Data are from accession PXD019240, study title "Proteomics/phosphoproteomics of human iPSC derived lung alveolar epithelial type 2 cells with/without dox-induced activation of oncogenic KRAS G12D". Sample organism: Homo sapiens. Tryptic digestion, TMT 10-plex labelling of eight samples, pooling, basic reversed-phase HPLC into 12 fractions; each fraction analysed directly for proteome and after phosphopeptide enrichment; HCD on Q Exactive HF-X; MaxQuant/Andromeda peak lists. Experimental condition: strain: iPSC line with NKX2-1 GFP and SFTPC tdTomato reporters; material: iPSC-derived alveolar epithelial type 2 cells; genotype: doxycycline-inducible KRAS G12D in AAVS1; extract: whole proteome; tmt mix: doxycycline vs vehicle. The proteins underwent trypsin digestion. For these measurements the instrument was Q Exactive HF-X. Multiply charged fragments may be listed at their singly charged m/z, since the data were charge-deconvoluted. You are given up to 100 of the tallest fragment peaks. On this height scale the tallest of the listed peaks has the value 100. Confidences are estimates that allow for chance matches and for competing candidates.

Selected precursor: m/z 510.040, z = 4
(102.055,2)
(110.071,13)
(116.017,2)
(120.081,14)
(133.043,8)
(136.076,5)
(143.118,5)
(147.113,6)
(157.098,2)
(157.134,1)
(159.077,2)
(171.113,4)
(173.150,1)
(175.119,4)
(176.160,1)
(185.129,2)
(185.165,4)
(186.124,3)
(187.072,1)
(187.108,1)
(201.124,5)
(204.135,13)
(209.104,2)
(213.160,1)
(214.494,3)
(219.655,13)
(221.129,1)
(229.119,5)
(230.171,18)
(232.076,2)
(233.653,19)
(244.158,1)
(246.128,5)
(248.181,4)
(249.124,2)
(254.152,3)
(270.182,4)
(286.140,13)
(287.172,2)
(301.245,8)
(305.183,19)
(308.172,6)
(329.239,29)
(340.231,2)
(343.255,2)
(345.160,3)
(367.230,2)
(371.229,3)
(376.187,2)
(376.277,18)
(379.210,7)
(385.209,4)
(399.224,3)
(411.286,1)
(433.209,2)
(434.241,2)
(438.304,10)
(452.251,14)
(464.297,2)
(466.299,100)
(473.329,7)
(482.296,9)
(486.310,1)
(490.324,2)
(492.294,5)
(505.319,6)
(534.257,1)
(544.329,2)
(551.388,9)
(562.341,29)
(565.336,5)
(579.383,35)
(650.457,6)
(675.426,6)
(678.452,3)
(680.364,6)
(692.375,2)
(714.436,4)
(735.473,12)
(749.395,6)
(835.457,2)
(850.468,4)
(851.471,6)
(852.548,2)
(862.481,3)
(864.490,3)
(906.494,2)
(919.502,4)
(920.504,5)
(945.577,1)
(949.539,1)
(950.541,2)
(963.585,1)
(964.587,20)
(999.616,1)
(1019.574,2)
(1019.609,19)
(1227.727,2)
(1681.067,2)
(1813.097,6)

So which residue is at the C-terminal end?
That is lysine (K).

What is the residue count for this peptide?
18 amino acid residues.

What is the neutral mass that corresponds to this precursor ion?
Neutral mass: 2036.131 Da; formula: (m/z − 1.00728) × 4.

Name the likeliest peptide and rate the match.
VAHALAEGLGVIAC[+57.0215]IGEK[+229.1629]
Confidence: very strong

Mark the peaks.
376.277 y1; 505.319 y2; 562.341 y3; 675.426 y4; 835.457 y5; 906.494 y6; 1019.574 y7; 171.113 b2; 308.172 b3; 379.210 b4; 492.294 b5; 692.375 b7; 749.395 b8; 862.481 b9; 919.502 b10; 244.158 y2-H2O^2; 544.329 y3-H2O; 143.118 a2; 464.297 a5; 102.055 imm. E; 110.071 imm. H; 133.043 imm. C(cam); 230.171 cleaved tag

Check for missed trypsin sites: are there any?
There are none.

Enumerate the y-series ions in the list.
y1, y2, y3, y4, y5, y6 and y7.